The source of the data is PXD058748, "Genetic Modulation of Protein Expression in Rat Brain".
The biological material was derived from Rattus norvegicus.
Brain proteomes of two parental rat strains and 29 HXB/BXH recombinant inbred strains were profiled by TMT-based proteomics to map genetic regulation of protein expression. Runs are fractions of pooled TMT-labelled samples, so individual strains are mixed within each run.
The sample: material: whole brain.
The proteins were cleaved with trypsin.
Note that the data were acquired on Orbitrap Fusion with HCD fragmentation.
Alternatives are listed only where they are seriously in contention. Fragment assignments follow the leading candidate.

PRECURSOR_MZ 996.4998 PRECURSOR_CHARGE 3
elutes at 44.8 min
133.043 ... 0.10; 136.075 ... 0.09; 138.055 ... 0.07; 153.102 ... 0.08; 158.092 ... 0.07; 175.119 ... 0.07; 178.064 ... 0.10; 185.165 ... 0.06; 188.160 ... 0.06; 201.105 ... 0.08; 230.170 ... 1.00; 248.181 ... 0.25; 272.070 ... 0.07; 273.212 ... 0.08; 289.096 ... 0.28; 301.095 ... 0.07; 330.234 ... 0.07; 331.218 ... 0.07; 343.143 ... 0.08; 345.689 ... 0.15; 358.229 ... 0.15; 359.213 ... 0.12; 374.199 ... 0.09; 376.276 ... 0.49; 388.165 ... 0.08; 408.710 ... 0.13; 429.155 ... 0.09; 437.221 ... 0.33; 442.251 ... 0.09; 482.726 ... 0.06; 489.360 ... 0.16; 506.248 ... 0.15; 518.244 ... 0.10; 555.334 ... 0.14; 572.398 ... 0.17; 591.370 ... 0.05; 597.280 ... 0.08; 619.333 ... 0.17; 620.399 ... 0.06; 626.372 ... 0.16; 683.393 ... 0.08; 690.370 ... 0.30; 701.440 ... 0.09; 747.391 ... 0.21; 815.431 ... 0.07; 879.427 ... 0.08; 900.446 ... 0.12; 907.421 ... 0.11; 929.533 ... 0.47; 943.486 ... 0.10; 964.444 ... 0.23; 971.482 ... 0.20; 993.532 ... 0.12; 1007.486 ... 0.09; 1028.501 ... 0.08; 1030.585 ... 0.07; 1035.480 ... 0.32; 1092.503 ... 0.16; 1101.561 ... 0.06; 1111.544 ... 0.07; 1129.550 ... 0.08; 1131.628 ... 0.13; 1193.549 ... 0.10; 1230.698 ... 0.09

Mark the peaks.
133.043 -> imm(C(cam)), 230.170 -> tag ion, 289.096 -> internal AGC(+57.02), 331.218 -> a1, 359.213 -> b1, 376.276 -> y1, 388.165 -> internal C(+57.02)QV, 442.251 -> b2-64, 489.360 -> y2, 506.248 -> b2, 555.334 -> b3-64, 619.333 -> b3, 620.399 -> y3, 626.372 -> b4-64, 683.393 -> b5-64, 690.370 -> b4, 747.391 -> b5, 879.427 -> a6, 900.446 -> b7-64, 907.421 -> b6, 929.533 -> y6-64, 964.444 -> b7, 971.482 -> b8-64, 993.532 -> y6, 1007.486 -> a8, 1028.501 -> b9-64, 1030.585 -> y7-64, 1035.480 -> b8, 1092.503 -> b9, 1129.550 -> b10-64, 1131.628 -> y8-64, 1193.549 -> b10, 1230.698 -> y9-64

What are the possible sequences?
- (+229.16)-EM(+15.99)LAGC(+57.02)GAGTC(+57.02)QVIVTTPM(+15.99)EMLK(+229.16) [probable]

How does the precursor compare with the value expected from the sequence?
The m/z calculates to 996.4977, so the error is +2.1 ppm.

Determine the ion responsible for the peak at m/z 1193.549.
The ion at m/z 1193.549 is b10, corresponding to the first 10 residues (EMLAGCGAGT), charge 1+.

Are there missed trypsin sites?
None were missed.